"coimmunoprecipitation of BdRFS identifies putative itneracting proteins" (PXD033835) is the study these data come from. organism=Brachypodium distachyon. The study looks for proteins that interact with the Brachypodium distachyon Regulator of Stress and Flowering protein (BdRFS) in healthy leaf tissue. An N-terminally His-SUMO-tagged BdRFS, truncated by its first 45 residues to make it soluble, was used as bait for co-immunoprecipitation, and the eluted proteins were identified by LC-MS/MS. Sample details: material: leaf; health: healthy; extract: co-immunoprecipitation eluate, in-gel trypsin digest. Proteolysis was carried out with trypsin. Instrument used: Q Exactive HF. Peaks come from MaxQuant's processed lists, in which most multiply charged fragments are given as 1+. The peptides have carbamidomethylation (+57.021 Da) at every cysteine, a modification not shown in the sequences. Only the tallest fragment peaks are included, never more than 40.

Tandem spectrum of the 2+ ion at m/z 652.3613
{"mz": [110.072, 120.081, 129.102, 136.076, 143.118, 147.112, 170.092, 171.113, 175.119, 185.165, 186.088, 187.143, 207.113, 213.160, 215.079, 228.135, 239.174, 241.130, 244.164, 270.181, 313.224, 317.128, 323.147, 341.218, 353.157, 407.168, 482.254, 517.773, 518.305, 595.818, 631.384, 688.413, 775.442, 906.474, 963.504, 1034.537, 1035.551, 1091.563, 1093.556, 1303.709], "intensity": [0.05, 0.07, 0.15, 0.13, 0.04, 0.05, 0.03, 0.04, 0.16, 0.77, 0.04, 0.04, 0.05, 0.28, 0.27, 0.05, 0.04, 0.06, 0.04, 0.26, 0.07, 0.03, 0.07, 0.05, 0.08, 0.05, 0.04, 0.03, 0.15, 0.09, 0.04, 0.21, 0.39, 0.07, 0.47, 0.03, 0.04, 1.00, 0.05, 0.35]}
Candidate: IVGAGMSGISAGKR
Match probability: 99%
Could also be: n/a
Mods: none; Formula: C54H98N18O17S; Calculated mass: 1302.7078 Da; Mass error: +0.2 ppm; Intensity explained: 77%; Cleavages seen: 9 of 13; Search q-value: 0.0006; Termini: one end was not made by the enzyme; Residues whose order the peaks leave open: G5-M6, S10-K13
Assignments: {"175.119": "y1 +R", "518.305": "y5", "631.384": "y6 +I", "688.413": "y7 +G", "775.442": "y8 +S", "963.504": "y10 +GM", "482.254": "y10++", "1034.537": "y11 +A", "517.773": "y11++", "1091.563": "y12 +G", "595.818": "y13++ +V", "213.160": "b2 +IV", "270.181": "b3 +G", "341.218": "b4 +A", "185.165": "a2", "313.224": "a4", "1303.709": "parent", "143.118": "internal GI-CO", "171.113": "internal GI", "186.088": "internal GAG", "228.135": "internal VGA", "317.128": "internal GAGM"}